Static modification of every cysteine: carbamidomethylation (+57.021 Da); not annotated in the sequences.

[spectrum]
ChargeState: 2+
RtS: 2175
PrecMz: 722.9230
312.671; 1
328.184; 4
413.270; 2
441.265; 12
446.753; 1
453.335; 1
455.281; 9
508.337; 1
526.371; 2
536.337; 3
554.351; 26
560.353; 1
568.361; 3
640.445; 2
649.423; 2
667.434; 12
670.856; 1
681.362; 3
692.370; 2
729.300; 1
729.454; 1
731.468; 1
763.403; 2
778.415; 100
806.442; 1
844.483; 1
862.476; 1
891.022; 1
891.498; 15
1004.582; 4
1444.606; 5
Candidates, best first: {"VDILLIPGPPPGTR": "fairly confident"}
Modifications: none
Monoisotopic mass: 1443.8449 Da
Explained intensity: 86%
Source protein: DJ-1/PfpI domain-containing protein (PDIGIT_LOCUS3202, A0A9W4U7B4)
Position in protein: 112-125
Taxon: Periconia digitata
Stretches of unproven order: V1-I3, G8-R14
Annotated peaks:
y8 778.415
b5 554.351
y9 891.498
b6 667.434
b4 441.265
internal DILL 455.281
y10 1004.582
b3 328.184
y7 681.362
b5-H2O 536.337
b6-H2O 649.423
a4 413.270

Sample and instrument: Biological source: Periconia digitata. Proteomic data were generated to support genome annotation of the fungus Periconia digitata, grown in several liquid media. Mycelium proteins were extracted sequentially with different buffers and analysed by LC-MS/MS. Proteolysis: trypsin. For these measurements the instrument was timsTOF Pro.